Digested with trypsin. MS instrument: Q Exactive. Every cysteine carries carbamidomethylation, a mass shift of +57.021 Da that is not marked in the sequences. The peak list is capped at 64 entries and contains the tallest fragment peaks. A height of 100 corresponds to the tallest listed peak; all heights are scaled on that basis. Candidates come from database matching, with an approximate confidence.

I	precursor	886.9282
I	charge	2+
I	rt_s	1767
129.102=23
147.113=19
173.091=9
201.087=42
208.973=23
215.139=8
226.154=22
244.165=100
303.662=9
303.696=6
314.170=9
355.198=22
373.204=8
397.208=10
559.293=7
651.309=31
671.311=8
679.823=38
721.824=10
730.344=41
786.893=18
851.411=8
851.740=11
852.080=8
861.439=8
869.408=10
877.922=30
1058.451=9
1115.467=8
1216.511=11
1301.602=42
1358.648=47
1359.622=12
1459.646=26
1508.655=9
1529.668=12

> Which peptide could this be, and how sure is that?
EALTGPNNDSSKWEPK
Estimated confidence: near certain, 99%

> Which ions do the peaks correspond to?
* 129.102 = y1-H2O+
* 147.113 = y1+
* 173.091 = a2+
* 201.087 = b2+
* 215.139 = internal LT
* 226.154 = y2-H2O+
* 244.165 = y2+
* 314.170 = b3+
* 355.198 = y3-H2O+
* 373.204 = y3+
* 397.208 = b4-H2O+
* 559.293 = y4+
* 651.309 = y11++
* 671.311 = y12-NH3++
* 679.823 = y12++
* 721.824 = y13-NH3++
* 730.344 = y13++
* 786.893 = y14++
* 861.439 = y7+
* 877.922 = precursor-H2O++
* 1301.602 = y11+
* 1358.648 = y12+
* 1529.668 = b14+

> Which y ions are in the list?
y1, y2, y3, y4, y7, y11, y12, y13 and y14.

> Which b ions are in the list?
b2, b3 and b14.

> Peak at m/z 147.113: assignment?
What appears at m/z 147.113 is y1+, namely the last residue (K), charge 1+.

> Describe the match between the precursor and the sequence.
Theoretical m/z = 886.9261, thus error = +2.3 ppm.